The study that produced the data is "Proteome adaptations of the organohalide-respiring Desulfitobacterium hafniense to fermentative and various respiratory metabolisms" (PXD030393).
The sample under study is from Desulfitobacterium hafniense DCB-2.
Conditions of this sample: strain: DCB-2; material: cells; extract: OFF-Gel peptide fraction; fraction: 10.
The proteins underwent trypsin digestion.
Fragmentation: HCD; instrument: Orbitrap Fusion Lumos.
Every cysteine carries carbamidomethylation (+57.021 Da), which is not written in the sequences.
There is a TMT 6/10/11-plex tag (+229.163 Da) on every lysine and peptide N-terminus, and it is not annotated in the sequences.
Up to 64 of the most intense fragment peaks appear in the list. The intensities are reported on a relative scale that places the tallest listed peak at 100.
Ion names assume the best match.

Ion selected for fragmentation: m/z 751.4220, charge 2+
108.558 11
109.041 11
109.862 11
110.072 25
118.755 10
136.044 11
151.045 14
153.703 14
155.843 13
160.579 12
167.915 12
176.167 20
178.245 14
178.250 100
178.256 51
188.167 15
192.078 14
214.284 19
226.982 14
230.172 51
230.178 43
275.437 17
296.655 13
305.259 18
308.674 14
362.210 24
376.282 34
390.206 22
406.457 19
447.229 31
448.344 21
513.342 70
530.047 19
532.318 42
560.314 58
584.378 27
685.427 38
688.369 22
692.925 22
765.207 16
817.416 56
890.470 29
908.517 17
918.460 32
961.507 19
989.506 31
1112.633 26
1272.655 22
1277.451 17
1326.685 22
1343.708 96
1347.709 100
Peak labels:
  110.072 Imm-H
  230.172 whole tag
  362.210 a1
  376.282 y1
  390.206 b1
  447.229 b2
  513.342 y2
  532.318 a3
  560.314 b3
  584.378 y3
  685.427 y4
  688.369 b4
  817.416 b5
  890.470 a6
  918.460 b6
  961.507 a7
  989.506 b7
  1112.633 y8
Proposed sequence: CGLQETAHK - near certain, 99%
Mods: only the fixed ones
Chemical formula: C58[13C]8H110N16[15N]2O19S
Monoisotopic mass: 1500.8124 Da
Share of listed intensity explained: 43%
Bond coverage: 8 of 8
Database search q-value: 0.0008
Protein: FMN-binding domain protein (Dhaf_0738, B8FW16)
Taxon: Desulfitobacterium hafniense
Neutral mass: 1500.829 Da
Specificity: one end was not made by the enzyme
Residues whose order the peaks leave open: none